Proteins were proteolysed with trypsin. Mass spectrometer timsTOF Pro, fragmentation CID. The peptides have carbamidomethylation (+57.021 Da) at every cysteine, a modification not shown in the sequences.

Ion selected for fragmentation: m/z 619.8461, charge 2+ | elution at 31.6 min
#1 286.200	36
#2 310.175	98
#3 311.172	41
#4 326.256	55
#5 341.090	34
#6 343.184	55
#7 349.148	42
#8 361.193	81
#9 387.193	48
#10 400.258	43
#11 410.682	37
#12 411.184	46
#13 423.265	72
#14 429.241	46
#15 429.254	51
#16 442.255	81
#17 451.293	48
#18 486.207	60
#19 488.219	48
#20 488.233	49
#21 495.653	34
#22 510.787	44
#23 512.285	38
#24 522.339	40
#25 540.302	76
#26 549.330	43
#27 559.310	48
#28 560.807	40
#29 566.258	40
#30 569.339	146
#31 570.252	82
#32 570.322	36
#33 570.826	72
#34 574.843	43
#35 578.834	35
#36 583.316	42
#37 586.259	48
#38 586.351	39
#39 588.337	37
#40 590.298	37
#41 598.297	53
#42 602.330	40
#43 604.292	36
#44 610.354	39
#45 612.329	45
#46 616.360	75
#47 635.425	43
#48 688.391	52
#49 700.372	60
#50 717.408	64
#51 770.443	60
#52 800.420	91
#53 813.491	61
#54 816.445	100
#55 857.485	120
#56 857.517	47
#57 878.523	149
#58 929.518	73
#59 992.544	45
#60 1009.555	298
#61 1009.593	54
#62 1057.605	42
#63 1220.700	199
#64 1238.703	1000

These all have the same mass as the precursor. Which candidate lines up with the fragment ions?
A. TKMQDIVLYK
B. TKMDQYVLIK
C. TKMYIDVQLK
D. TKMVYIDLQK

Final answer: A, TKMQDIVLYK. b and y ions matched to peaks: 8 for A, 3 for B, 2 for C and 3 for D.

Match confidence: firm, 99%
Peak labels:
| m/z | ion |
|---|---|
| 1238.703 | parent |
| 1009.555 | y8 |
| 878.523 | y7 |
| 569.339 | y9(2+) |
| 816.445 | b7 |
| 310.175 | y2 |
| 361.193 | b3 |
| 929.518 | b8 |
| 423.265 | y3 |
| 343.184 | b3-18 |
| 586.259 | b5-18 |
| 992.544 | y8-17 |
| 635.425 | y5 |
| 560.807 | y9-17(2+) |
| 522.339 | y4 |
| 604.292 | b5 |